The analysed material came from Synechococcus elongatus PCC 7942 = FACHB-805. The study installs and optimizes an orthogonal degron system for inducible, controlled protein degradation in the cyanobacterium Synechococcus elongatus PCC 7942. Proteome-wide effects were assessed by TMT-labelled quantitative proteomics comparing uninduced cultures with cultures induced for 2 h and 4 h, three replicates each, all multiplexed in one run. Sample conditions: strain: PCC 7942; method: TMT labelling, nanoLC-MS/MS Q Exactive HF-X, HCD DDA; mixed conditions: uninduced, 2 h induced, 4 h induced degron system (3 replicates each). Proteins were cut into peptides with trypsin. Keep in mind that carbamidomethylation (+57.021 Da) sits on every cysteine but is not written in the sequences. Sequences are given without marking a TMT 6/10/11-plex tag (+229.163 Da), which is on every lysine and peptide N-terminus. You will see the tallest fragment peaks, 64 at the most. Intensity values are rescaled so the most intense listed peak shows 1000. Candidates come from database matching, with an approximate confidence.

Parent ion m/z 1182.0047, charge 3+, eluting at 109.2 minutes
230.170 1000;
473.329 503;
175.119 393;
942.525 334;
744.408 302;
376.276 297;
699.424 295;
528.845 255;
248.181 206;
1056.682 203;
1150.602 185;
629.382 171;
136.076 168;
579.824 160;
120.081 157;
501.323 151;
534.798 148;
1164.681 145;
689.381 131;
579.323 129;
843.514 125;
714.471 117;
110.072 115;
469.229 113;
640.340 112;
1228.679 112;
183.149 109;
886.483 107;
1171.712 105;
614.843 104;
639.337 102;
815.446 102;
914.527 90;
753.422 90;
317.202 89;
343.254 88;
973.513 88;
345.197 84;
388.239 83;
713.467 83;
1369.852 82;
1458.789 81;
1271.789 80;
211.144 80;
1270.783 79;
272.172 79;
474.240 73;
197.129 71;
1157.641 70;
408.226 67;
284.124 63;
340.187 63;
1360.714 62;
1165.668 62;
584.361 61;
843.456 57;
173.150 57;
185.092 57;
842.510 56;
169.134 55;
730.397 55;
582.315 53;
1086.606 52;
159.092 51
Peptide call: SALQNAASIAAMVLTTECIVVDKPEPK, 90%
Modifications: only the fixed ones | Formula: C147[13C]12H270N35[15N]3O47S2 | Calculated monoisotopic mass: 3542.9661 Da | Error: +7.4 ppm | Bond coverage: 11 of 26 | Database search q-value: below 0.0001 | Source protein: Chaperonin GroEL (groEL, P22879) | Organism: Synechococcus elongatus | Neutral mass: 3542.992 Da | Order not shown by the fragments: N5-I19, P24-E25
Identified fragments: whole tag at 230.170; b1 at 317.202; y1 at 376.276; b2 at 388.239; y2 at 473.329; b3 at 501.323; y5^2+ at 528.845; y3-H2O at 584.361; b4 at 629.382; y4 at 699.424; y5 at 1056.682; y6 at 1171.712; y7 at 1270.783; y7 13C at 1271.789; y8 at 1369.852